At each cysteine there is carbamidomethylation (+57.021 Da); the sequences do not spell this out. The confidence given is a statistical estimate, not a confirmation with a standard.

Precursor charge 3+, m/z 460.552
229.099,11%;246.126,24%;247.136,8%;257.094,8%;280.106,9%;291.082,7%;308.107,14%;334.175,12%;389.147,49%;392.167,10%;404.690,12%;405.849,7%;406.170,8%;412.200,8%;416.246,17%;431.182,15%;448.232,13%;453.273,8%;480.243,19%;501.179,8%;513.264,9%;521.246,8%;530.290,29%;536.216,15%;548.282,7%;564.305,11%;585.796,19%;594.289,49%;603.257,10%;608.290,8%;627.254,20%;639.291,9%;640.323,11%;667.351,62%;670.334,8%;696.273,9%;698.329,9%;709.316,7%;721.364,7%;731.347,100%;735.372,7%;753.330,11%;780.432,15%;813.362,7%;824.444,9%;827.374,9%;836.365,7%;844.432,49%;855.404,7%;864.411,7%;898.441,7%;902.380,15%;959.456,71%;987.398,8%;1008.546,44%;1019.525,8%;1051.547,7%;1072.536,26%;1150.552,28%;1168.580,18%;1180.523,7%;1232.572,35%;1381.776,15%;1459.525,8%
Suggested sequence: FCLDIHNM[+15.9949]SVK [near certain, 99%]
Explained intensity: 56%
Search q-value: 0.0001
Protein: 26S proteasome non-ATPase regulatory subunit 3 (Psmd3, P14685)
Location: 478-488
Neutral mass: 1378.634 Da
Termini: one end was not made by the enzyme
Stretches of unproven order: M8-K11
Explained peaks: b2 = 308.107, internal-CLD = 389.147, y4-CH4SO = 416.246, y4 = 480.243, y5-CH4SO = 530.290, b4 = 536.216, y5 = 594.289, y6-CH4SO = 667.351, y6 = 731.347, y7-CH4SO = 780.432, y7 = 844.432, y8 = 959.456, y9-CH4SO = 1008.546, y9 = 1072.536, y10-CH4SO = 1168.580, y10 = 1232.572

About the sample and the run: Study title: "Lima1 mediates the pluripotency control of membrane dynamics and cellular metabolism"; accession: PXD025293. The sample originates from Mus musculus. Sample conditions: treatment: proximity-dependent biotinylation of Lima1 interactors; extract: anti-biotin antibody enrichment of biotinylated peptides. The proteins underwent trypsin digestion. Instrument | timsTOF Pro. Fragment m/z values are singly charged equivalents where a charge could be assigned, and as recorded otherwise.